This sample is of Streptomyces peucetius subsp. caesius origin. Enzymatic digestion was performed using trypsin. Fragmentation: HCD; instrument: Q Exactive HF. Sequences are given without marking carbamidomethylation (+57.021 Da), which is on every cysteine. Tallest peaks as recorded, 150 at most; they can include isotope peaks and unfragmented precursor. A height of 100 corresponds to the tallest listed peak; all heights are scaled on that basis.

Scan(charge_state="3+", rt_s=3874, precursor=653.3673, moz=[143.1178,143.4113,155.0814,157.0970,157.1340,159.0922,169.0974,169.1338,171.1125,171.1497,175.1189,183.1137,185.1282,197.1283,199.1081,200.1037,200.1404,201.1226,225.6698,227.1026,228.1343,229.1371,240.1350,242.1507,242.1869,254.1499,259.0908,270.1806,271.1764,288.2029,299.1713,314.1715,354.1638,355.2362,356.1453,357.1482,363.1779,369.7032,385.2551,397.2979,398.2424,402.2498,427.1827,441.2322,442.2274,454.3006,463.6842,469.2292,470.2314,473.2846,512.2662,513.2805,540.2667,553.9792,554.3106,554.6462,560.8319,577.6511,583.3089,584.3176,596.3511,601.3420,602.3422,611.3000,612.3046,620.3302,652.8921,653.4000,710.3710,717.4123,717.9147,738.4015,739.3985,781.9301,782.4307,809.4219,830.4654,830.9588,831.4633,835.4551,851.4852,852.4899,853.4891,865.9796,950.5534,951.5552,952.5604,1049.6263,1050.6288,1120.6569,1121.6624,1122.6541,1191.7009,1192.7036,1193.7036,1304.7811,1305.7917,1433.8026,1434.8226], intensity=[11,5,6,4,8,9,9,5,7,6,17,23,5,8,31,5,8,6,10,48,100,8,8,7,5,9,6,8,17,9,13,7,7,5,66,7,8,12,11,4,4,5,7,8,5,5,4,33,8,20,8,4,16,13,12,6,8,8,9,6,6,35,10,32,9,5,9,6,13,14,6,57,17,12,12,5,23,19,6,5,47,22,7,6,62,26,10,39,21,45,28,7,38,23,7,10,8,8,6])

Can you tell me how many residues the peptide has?
Residue count: 19.

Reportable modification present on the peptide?
The answer is no.

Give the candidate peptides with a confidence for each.
AGVAPEELAAVVLHQANLR (high)

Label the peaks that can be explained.
175.1189 → y1
288.2029 → y2
402.2498 → y3
473.2846 → y4
601.3420 → y5
738.4015 → y6
369.7032 → y6++
851.4852 → y7
950.5534 → y8
1049.6263 → y9
1120.6569 → y10
560.8319 → y10++
1191.7009 → y11
596.3511 → y11++
1304.7811 → y12
717.4123 → y13++
781.9301 → y14++
830.4654 → y15++
865.9796 → y16++
228.1343 → b3
299.1713 → b4
271.1764 → y2-NH3
200.1404 → a3
143.1178 → internal-VA-CO
157.0970 → internal-GV
157.1340 → internal-LA-CO
169.0974 → internal-AP
171.1125 → internal-VA
185.1282 → internal-LA
199.1081 → internal-PE-CO
200.1037 → internal-QA
227.1026 → internal-PE
242.1507 → internal-AAV
259.0908 → internal-EE
270.1806 → internal-AVV
314.1715 → internal-ELA
355.2362 → internal-LAAV
356.1453 → internal-PEE
427.1827 → internal-APEE
469.2292 → internal-PEEL
540.2667 → internal-PEELA
611.3000 → internal-PEELAA
229.1371 → b3 isotope
357.1482 → internal-PEE isotope
470.2314 → internal-PEEL isotope
602.3422 → y5 isotope
612.3046 → internal-PEELAA isotope
717.9147 → y13++ isotope
739.3985 → y6 isotope
782.4307 → y14++ isotope
852.4899 → y7 isotope
853.4891 → y7 2nd isotope
951.5552 → y8 isotope
952.5604 → y8 2nd isotope
1050.6288 → y9 isotope
1121.6624 → y10 isotope
1192.7036 → y11 isotope
1193.7036 → y11 2nd isotope
1305.7917 → y12 isotope

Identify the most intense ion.
The signal at m/z 228.1343 is annotated b3: the first 3 residues (AGV), charge 1+.